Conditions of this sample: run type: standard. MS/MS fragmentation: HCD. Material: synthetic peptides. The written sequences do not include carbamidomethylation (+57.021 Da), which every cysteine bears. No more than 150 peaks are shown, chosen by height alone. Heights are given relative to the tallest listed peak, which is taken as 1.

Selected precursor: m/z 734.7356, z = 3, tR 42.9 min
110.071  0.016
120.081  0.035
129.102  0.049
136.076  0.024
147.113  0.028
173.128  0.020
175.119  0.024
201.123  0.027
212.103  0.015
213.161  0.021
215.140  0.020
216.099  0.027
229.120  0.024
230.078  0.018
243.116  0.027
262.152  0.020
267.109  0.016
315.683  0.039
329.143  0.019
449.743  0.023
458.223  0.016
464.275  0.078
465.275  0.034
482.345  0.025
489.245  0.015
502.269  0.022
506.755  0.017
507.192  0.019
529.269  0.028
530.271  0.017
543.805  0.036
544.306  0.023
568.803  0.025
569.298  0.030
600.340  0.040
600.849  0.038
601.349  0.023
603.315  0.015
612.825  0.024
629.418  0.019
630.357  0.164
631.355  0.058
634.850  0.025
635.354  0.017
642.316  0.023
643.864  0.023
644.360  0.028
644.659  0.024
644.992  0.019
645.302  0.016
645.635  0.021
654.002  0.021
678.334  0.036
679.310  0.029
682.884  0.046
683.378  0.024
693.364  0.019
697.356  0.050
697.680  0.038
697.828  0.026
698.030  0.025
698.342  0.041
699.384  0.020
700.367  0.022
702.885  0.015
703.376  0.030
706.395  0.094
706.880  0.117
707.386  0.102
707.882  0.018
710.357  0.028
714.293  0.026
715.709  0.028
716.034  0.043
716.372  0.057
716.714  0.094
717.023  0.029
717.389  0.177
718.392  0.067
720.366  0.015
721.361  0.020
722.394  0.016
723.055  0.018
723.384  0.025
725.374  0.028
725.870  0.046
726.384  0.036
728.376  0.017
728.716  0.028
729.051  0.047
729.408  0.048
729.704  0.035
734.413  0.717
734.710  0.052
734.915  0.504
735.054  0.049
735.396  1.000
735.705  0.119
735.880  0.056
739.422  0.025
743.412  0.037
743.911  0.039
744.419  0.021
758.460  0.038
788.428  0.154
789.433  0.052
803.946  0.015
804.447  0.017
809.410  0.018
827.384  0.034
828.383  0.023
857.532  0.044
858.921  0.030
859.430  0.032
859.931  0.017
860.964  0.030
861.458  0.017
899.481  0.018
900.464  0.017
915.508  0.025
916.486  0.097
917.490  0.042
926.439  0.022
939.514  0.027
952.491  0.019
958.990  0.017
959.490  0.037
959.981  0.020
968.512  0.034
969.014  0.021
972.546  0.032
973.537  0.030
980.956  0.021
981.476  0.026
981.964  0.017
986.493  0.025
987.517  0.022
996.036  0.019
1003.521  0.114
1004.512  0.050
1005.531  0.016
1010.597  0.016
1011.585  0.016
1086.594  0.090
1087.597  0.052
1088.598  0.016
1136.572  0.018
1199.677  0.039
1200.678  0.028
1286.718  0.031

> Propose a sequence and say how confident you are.
IRVIFEVDNLSQASPATVSR, confident

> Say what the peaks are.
[(120.081, "imm F"), (175.119, "y1"), (262.152, "y2"), (315.683, "y6^2+"), (449.743, "y9-H2O^2+"), (482.345, "b4"), (502.269, "y10^2+"), (543.805, "b9^2+"), (544.306, "b9^2+ iso1"), (600.340, "b10^2+"), (629.418, "b5"), (630.357, "y6"), (631.355, "y6 iso1"), (634.850, "b11-H2O^2+"), (635.354, "b11-H2O^2+ iso1"), (643.864, "b11^2+"), (644.360, "b11^2+ iso1"), (699.384, "y7-H2O"), (700.367, "y7-NH3"), (717.389, "y7"), (718.392, "y7 iso1"), (728.716, "precursor-H2O^3+"), (729.051, "precursor-NH3^3+"), (743.412, "b13^2+"), (743.911, "b13^2+ iso1"), (744.419, "b13^2+ iso2"), (758.460, "b6"), (788.428, "y8"), (789.433, "y8 iso1"), (857.532, "b7"), (916.486, "y9"), (917.490, "y9 iso1"), (972.546, "b8"), (986.493, "y10-NH3"), (1003.521, "y10"), (1005.531, "b19-H2O^2+"), (1086.594, "b9"), (1087.597, "b9 iso1"), (1088.598, "b9 iso2"), (1199.677, "b10"), (1200.678, "b10 iso1"), (1286.718, "b11")]